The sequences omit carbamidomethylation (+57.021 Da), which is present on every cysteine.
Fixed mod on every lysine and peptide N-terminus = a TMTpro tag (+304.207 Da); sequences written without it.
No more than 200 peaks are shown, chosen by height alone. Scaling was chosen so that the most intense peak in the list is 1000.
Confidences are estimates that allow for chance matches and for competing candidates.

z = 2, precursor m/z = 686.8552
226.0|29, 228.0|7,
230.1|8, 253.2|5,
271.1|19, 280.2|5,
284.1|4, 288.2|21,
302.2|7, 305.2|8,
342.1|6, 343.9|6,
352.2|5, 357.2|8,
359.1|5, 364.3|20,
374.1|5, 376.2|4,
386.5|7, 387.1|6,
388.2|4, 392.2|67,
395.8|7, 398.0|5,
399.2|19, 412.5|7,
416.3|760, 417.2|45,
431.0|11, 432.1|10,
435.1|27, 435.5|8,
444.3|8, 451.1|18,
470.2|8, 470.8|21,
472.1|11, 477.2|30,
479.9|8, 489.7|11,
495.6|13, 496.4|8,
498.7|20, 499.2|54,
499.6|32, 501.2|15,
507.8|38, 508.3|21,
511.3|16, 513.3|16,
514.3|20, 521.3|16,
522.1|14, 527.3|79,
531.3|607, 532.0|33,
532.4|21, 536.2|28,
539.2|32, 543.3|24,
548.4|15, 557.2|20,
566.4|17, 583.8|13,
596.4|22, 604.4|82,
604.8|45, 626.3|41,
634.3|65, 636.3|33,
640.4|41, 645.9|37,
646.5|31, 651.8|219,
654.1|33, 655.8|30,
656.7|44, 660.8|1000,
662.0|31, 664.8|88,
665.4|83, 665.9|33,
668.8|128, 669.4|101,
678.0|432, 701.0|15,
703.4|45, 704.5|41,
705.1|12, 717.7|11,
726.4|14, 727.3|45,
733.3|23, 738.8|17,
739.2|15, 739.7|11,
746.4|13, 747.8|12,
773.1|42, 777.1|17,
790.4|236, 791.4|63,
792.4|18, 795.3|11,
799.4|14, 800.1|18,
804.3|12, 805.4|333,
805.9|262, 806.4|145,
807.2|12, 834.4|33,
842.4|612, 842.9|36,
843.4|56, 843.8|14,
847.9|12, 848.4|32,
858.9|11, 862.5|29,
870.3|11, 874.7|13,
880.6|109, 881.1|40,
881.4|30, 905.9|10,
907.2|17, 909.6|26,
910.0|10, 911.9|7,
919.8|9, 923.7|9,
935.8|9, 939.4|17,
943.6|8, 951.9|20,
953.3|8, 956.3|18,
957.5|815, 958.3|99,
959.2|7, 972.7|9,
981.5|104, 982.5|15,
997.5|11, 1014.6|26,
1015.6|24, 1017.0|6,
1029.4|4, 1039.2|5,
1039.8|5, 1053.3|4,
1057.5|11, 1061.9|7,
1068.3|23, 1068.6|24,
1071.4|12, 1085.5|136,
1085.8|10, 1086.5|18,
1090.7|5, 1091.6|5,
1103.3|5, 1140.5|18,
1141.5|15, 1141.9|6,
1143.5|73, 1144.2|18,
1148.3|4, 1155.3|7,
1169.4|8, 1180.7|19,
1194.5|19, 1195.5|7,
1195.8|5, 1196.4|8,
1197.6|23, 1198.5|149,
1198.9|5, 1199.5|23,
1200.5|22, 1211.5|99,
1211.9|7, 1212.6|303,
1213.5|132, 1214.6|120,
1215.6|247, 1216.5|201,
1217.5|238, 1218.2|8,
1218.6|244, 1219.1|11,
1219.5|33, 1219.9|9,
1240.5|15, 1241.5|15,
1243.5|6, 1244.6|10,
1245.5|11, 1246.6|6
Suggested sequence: SFTSDDGAIR
Estimated confidence: confident
Modified residues: only the fixed ones | Formula: C52[13C]7H94N14[15N]2O21 | Calculated monoisotopic mass: 1371.6955 Da | Mass error: +0.3 ppm | Explained intensity: 36% | Cleavages seen: 8 of 9 | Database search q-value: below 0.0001 | Taxon: Streptomyces formicae | Neutral mass: 1371.696 Da | Residues the ladder does not order: S4-D5
Fragment annotation:
957.5	b6
416.3	y4
842.4	b5
531.3	y5
678.0	precursor-H2O^2
1198.5	b9
1085.5	b8
981.5	y9
958.3	b6 13C
392.2	b1
417.2	y4 13C
640.4	b3
834.4	y8
539.2	b2
1014.6	b7
733.3	y7
288.2	y2
364.3	a1
982.5	y9 13C

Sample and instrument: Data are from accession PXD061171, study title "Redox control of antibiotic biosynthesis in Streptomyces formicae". The biological material was derived from Streptomyces formicae. Protein cleavage by trypsin. The mass spectrometer used was Orbitrap Eclipse, with CID as the fragmentation method. Fragment masses are of low resolution, good to about 0.5 m/z.